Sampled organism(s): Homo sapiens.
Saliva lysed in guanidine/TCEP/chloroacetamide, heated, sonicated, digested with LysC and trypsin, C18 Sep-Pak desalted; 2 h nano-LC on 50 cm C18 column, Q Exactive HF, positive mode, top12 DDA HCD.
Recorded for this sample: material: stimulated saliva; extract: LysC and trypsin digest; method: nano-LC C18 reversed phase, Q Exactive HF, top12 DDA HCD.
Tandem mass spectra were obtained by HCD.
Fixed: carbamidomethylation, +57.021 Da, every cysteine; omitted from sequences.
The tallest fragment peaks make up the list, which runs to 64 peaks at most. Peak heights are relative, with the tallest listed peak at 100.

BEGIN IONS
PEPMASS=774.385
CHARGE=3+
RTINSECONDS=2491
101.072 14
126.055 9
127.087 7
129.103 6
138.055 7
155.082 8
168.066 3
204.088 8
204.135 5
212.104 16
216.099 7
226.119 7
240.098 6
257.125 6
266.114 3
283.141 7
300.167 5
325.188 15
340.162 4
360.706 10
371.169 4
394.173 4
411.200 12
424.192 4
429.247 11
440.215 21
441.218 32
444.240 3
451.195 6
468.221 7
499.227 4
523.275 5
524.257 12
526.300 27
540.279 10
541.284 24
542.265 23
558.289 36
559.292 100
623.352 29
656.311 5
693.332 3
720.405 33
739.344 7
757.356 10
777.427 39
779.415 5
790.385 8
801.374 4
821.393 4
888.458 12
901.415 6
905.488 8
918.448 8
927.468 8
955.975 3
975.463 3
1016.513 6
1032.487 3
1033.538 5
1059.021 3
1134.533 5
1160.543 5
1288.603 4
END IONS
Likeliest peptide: GPQQGPPQQGGQQQQGPPPPQGK [0.99]
Modified residues: none | Intensity explained: 43% | Organism: Homo sapiens | Residues the ladder does not order: G1-P2, P6-Q8, P20-Q21, G22-K23
Annotated peaks:
* 101.072 = Q immonium
* 127.087 = a2
* 129.103 = y1-H2O
* 155.082 = b2
* 204.135 = y2
* 266.114 = b3-NH3
* 283.141 = b3
* 360.706 = y7^2+
* 371.169 = int(QQGG)
* 394.173 = b4-NH3
* 411.200 = b4
* 429.247 = y4
* 451.195 = b5-NH3
* 468.221 = b5
* 526.300 = y5
* 623.352 = y6
* 720.405 = y7
* 777.427 = y8
* 790.385 = b8
* 888.458 = y9-NH3
* 901.415 = b9-NH3
* 905.488 = y9
* 918.448 = b9
* 927.468 = y18^2+
* 955.975 = y19^2+
* 975.463 = b10
* 1016.513 = y10-NH3
* 1032.487 = b11
* 1033.538 = y10
* 1160.543 = b12
* 1288.603 = b13